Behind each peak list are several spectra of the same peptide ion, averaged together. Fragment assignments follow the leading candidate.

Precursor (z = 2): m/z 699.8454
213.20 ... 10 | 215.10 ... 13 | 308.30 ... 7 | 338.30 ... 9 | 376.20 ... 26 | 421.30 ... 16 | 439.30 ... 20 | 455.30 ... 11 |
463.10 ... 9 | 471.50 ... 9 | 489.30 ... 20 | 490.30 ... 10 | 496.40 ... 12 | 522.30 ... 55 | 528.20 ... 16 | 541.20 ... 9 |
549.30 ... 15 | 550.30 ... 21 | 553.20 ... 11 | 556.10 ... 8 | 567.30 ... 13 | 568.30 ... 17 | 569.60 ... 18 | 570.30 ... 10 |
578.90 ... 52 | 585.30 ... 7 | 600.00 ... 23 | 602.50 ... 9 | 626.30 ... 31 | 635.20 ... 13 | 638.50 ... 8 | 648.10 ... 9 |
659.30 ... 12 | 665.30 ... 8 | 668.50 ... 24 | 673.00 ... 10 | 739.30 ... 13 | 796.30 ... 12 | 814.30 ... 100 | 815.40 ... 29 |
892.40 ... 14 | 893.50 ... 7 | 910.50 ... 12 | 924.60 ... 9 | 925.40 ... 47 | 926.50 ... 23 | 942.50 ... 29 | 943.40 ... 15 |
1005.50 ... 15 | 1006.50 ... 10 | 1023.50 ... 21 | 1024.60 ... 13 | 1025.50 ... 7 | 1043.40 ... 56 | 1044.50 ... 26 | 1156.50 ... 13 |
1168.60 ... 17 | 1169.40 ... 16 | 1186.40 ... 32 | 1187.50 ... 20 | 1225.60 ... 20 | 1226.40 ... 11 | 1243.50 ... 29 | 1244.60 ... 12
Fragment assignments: [(814.30, "y7"), (1043.40, "y9"), (522.30, "y9 2+"), (578.90, "y10 2+"), (925.40, "y8-NH3"), (1186.40, "b10"), (626.30, "y5"), (942.50, "y8"), (815.40, "y7 isotope"), (1243.50, "b11"), (1044.50, "y9 isotope"), (376.20, "y3"), (926.50, "y8-NH3 isotope"), (1023.50, "b9"), (439.30, "b4-H2O"), (1225.60, "b11-H2O"), (489.30, "y4"), (1187.50, "b10 isotope"), (1168.60, "b10-H2O"), (568.30, "b5-NH3"), (1169.40, "b10-H2O isotope"), (1005.50, "b9-H2O"), (943.40, "y8 isotope"), (892.40, "b8-H2O"), (215.10, "a2"), (1156.50, "y10"), (567.30, "b5-H2O"), (1024.60, "b9 isotope"), (1244.60, "b11 isotope"), (910.50, "b8"), (1226.40, "b11-H2O isotope"), (213.20, "y2"), (338.30, "b3-H2O"), (665.30, "y6-H2O"), (585.30, "b5")]
Best match: ELLTQMGHLYGH
P(correct): 99%
Other candidates: none close
Modified residues: none
Elemental formula: C62H95N17O18S
Explained intensity: 71%
Backbone bonds with an ion: 9 of 11
Source protein: Aspartate-semialdehyde dehydrogenase (asd, P0A9Q9)
Protein's organism: Escherichia coli
Stretches of unproven order: E1-L2, M6-G7

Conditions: Species of origin: Escherichia coli. The technique used to fragment the peptides was CID. Expect fragment mass errors of up to 0.5 m/z.